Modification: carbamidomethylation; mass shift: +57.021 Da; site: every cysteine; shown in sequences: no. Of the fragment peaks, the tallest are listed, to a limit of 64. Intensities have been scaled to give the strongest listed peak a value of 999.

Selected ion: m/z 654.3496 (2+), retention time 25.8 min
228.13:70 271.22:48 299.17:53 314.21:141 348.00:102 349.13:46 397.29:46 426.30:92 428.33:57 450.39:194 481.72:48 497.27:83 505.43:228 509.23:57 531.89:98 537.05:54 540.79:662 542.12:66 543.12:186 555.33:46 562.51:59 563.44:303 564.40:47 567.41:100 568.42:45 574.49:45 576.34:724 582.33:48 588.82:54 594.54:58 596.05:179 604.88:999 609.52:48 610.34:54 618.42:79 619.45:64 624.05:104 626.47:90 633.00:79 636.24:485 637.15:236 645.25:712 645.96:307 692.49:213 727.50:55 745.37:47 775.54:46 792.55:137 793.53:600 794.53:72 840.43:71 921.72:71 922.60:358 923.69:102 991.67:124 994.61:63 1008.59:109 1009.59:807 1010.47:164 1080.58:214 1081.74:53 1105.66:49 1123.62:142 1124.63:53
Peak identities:
mz,ion
314.21,y2+
450.39,y3+
563.44,y4+
692.49,y5+
793.53,y6+
397.29,y6++
922.60,y7+
1009.59,y8+
505.43,y8++
1080.58,y9+
540.79,y9++
576.34,y10++
604.88,y11++
228.13,b3+
299.17,b4+
745.37,b8+
994.61,b10+
1123.62,b11+
775.54,y6-H2O+
991.67,y8-H2O+
531.89,y9-H2O++
567.41,y10-H2O++
596.05,y11-H2O++
497.27,b6-H2O+
727.50,b8-H2O+
840.43,b9-H2O+
1105.66,b11-H2O+
271.22,a4+
645.25,precursor-H2O++
564.40,y4+ 13C
794.53,y6+ 13C
923.69,y7+ 13C
1010.47,y8+ 13C
1081.74,y9+ 13C
1124.63,b11+ 13C
Peptide matches:
* VGAASETELK(+8)ER(+10), 99%
Elemental formula: C41[13C]12H92N10[15N]6O21
Monoisotopic mass: 1306.6848 Da
Share of listed intensity explained: 73%
Bonds covered: 11 of 11
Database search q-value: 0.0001
Measured neutral mass: 1306.685 Da
Order not fixed by the main ion series: none

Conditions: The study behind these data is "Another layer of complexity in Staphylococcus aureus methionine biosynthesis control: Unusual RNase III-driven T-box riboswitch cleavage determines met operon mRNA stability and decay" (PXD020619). Taxonomy: Staphylococcus aureus subsp. aureus str. Newman. The digest was prepared with trypsin. The technique used to fragment the peptides was CID. MS2 resolution: low (0.5 m/z tolerance).